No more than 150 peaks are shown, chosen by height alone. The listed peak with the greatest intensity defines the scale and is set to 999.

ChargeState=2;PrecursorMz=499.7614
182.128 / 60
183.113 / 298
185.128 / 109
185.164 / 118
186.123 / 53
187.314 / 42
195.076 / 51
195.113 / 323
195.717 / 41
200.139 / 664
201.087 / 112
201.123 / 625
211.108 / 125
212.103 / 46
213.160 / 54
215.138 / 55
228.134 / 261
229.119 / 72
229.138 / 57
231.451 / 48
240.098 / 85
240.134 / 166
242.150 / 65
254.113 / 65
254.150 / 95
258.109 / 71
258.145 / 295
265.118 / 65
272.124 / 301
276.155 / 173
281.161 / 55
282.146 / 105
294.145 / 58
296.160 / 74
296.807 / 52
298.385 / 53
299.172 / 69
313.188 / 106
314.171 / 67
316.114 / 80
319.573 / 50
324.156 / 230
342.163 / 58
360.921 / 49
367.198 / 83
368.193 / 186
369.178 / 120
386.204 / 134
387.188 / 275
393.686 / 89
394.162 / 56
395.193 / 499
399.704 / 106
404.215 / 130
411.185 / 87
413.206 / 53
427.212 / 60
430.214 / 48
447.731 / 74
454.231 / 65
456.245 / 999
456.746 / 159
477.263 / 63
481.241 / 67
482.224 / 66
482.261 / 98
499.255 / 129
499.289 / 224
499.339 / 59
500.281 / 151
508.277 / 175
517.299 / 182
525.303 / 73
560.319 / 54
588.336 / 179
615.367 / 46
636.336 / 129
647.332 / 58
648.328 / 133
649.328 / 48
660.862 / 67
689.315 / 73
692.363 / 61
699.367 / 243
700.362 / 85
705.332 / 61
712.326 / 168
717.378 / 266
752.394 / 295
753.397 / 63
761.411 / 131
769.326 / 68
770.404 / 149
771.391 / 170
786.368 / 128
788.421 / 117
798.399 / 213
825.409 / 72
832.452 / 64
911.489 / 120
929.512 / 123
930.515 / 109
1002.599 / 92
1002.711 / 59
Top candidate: N[Ammonia-loss]IAEALQEK (prob. 0.70) / other (prob. 0.30)
Observed mass: 997.508 Da
Labelled peaks: 276.155 -> y2, 404.215 -> y3, 517.299 -> y4, 588.336 -> y5, 717.378 -> y6, 788.421 -> y7, 211.108 -> b2, 282.146 -> b3, 411.185 -> b4, 482.224 -> b5, 258.145 -> y2-H2O, 386.204 -> y3-H2O, 387.188 -> y3-NH3, 499.289 -> y4-H2O, 699.367 -> y6-H2O, 770.404 -> y7-H2O, 771.391 -> y7-NH3, 265.118 -> b3-NH3, 394.162 -> b4-NH3, 183.113 -> a2, 254.150 -> a3, 454.231 -> a5, 254.113 -> internal AEA-H2O, 272.124 -> internal AEA, 296.160 -> internal IAE-H2O, 313.188 -> internal ALQ, 314.171 -> internal IAE

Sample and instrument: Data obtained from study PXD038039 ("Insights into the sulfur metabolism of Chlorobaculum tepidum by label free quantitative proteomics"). The origin of the sample is Chlorobaculum tepidum TLS. Recorded for this sample: material: whole cell lysate; time: 40 hours post incubation. Digested with trypsin. Spectra were acquired by HCD fragmentation.